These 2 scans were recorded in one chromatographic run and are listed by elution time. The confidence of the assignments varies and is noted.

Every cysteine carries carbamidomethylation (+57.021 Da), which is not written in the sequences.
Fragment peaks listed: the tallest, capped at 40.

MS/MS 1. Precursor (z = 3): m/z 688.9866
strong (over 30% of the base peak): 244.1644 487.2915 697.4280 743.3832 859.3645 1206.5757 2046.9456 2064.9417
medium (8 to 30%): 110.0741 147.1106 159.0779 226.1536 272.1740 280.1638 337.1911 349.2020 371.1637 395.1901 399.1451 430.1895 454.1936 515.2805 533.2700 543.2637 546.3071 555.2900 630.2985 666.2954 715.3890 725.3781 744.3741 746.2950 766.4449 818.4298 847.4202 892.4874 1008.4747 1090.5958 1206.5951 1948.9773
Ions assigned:
* 110.07 = Imm-H
* 147.11 = y1
* 226.15 = y2-18
* 244.16 = y2
* 430.19 = b8^2
* 487.29 = y5
* 697.43 = y7
* 746.30 = b7
* 766.44 = y8-98
* 859.36 = b8
* 1008.47 = y10
* 1206.58 = y12
* 2064.94 = prec
Assignment: LSSS(+79.97)PHGIPTGSS(+79.97)PIGSVPK (low, 50%); else LS(+79.97)SSPHGIPTGSS(+79.97)PIGSVPK (very low, 20%); else LSS(+79.97)SPHGIPTGSS(+79.97)PIGSVPK (very low, 15%)
Observed mass: 2063.938 Da

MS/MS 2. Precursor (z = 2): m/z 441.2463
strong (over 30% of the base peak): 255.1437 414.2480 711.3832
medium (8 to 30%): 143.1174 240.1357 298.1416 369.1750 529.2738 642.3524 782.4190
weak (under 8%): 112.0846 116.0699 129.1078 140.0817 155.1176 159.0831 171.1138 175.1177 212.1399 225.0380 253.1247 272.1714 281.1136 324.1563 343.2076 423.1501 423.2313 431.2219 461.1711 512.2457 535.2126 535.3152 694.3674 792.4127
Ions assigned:
* 143.12 = a2
* 171.11 = b2
* 175.12 = y1
* 255.14 = y2-17
* 272.17 = y2
* 298.14 = y5-17^2
* 711.38 = y6
* 782.42 = y7
Assignment: VAVQDPPR (very low, 35%)
Observed mass: 880.478 Da

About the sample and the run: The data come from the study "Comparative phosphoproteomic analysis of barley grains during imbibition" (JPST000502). The study asks how after-ripening, which reduces grain dormancy, changes phosphosignaling in barley embryos during water imbibition. Freshly harvested and after-ripened half-grains were imbibed for 0, 1, 3 and 10 h, and the phosphoproteomes of the dissected embryos were compared. Conditions of this sample: organism: Hordeum vulgare; strain: Golden Promise; material: embryo; extract: phosphopeptide enrichment (HAMMOC, titania). The digest was prepared with trypsin. The mass spectrometer used for acquisition was TripleTOF 5600.